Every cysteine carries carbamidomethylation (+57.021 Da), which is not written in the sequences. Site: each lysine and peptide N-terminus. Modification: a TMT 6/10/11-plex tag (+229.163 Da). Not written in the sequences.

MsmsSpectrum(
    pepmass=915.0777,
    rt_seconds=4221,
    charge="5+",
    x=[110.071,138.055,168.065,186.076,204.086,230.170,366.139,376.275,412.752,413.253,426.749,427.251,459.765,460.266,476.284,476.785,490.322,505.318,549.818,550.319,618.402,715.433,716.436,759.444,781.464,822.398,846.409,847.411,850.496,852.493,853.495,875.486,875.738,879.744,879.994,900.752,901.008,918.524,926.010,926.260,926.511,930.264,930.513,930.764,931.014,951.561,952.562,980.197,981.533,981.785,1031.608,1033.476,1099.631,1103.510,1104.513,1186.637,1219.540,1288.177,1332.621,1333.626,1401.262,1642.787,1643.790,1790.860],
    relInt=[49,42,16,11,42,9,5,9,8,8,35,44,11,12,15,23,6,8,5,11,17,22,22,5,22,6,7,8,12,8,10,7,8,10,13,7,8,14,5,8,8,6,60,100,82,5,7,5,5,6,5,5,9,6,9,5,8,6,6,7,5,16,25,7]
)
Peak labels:
- y1, 376.275
- y2, 505.318
- y3, 618.402
- y4, 781.464
- y5, 918.524
- y5++, 459.765
- y6, 1031.608
- b5, 759.444
- b12++, 850.496
- b18++, 1186.637
- oxonium HexNAc fragment, 138.055
- oxonium HexNAc-2H2O, 168.065
- oxonium HexNAc-H2O, 186.076
- oxonium HexNAc, 204.086
- oxonium HexHexNAc, 366.139
- Y0++++, 879.744
- Y1++++, 930.513
- imm H, 110.071
- whole tag, 230.170
- y5++ isotope, 460.266
- Y0++++ isotope, 879.994
- Y1++++ isotope, 930.764
- Y1++++ 2nd isotope, 931.014
Top candidate: TVVTEAGNLLKDN[Glycan:HexNAc2Hex4]ATQEEILHYLEK isolated at M+1
Conf.: probable
Runners-up: none in contention
Modified residues: an N-glycan of composition HexNAc2Hex4 on N13 | Molecular formula: C188[13C]12H328N37[15N]3O79 | Monoisotopic mass: 4569.3192 Da | Share of listed intensity explained: 56% | Protein: Prosaposin (Psap, Q61207) | Protein positions: 68-92 | Taxon: Mus musculus | Stretches of unproven order: T1-E5, A6-D12, N13-E18

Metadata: Organism: Mus musculus. Tissue-resolved proteome and N-glycoproteome atlas of adult male and female C57BL/6N mice across many tissues. Each tissue was analysed as a TMT 11-plex set of five males and five females plus a pooled reference. Sample conditions: strain: C57BL/6N; sex: male and female mixed in TMT set. Digestion enzyme: trypsin. Note that the data were acquired on Orbitrap Exploris 240 with HCD fragmentation.